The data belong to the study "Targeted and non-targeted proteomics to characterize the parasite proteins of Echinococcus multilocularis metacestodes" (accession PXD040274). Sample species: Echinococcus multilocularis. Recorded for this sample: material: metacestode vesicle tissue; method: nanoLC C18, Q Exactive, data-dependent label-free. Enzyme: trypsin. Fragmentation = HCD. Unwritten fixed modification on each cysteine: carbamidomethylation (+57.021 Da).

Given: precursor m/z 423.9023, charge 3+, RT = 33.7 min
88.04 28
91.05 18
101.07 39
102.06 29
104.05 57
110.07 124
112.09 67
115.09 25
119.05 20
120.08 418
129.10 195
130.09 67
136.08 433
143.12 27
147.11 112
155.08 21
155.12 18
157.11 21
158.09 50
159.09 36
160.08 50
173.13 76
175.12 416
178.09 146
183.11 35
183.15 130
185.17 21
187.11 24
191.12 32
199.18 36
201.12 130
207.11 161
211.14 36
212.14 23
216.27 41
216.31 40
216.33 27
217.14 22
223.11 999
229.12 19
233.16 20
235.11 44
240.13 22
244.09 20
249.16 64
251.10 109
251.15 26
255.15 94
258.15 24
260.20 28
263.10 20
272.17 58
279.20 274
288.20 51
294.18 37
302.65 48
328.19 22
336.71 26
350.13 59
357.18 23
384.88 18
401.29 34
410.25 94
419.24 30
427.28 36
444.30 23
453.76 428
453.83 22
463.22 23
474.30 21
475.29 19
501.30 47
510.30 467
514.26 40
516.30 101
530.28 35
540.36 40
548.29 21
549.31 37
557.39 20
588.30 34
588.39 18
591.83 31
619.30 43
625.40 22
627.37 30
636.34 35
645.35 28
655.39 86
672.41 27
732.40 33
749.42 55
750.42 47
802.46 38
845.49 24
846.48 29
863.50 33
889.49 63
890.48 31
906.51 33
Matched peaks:
88.04  Imm-D
112.09  Imm-R-NH3
120.08  Imm-F
136.08  Imm-Y
157.11  y1-H2O
158.09  y1-NH3
173.13  internal IS-CO
175.12  y1
183.11  internal IS-H2O
201.12  internal IS
207.11  internal SF-CO
223.11  a2
229.12  internal DI
235.11  internal SF
251.10  b2
263.10  internal FD
279.20  y4++
336.71  y5++
350.13  internal SFD
410.25  y6++
427.28  y3-NH3
444.30  y3
453.76  y7++
463.22  internal ISFD
501.30  y8-H2O++
510.30  y8++
540.36  y4-NH3
557.39  y4
591.83  y9++
655.39  y5-NH3
672.41  y5
802.46  y6-NH3
889.49  y7-NH3
906.51  y7
Possible identities:
  SYISFDIIRR (confidence 99%)
Monoisotopic mass: 1268.6877 Da
Mass error: -2.1 ppm
Bonds covered: 8 of 9
Residues whose order the peaks leave open: I8-R9